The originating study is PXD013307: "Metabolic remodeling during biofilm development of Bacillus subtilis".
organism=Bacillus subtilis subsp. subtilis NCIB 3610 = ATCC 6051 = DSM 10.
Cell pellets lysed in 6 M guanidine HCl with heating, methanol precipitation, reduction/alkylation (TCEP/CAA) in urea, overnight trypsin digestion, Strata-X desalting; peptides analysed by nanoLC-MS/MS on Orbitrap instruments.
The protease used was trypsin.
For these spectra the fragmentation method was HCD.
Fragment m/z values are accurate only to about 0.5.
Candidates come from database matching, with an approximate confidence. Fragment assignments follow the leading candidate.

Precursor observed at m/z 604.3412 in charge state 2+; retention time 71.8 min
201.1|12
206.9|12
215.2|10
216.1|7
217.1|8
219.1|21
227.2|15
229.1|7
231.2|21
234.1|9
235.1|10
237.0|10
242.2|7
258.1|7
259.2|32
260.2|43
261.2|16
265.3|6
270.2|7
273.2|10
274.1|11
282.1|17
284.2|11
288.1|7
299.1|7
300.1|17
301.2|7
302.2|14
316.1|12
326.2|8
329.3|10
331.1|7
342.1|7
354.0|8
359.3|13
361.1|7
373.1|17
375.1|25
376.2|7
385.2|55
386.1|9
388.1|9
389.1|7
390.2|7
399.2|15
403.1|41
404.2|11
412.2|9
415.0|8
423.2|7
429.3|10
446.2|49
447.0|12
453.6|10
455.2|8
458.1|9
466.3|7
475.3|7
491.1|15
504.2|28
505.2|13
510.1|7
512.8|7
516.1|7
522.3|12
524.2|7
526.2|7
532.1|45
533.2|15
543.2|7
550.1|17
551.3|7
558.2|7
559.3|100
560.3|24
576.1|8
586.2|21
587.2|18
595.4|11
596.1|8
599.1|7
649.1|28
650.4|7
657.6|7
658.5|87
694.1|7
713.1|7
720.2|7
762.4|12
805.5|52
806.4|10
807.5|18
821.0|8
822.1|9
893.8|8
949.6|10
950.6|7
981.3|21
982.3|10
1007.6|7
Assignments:
- 231.2: a2
- 259.2: b2
- 260.2: y2
- 288.1: a3
- 299.1: b3-NH3
- 316.1: b3
- 342.1: y3-NH3
- 359.3: y3
- 375.1: a4
- 385.2: b4-H2O
- 403.1: b4
- 404.2: b4 isotope
- 429.3: y4-NH3
- 446.2: y4
- 447.0: y4 isotope
- 532.1: b5-H2O
- 550.1: b5
- 559.3: y5
- 560.3: y5 isotope
- 595.4: precursor-H2O(2+)
- 649.1: b6
- 658.5: y6
- 762.4: b7
- 805.5: y7
- 806.4: y7 isotope
- 949.6: y9
- 950.6: y9 isotope
Top candidate: (pyro)-QFGSFVLSVLK
Estimated confidence: 99%
Formula: C59H90N12O15 | Precursor mass error: +2.5 ppm | Share of listed intensity explained: 50% | Protein's organism: Bacillus subtilis | Precursor neutral mass: 1206.668 Da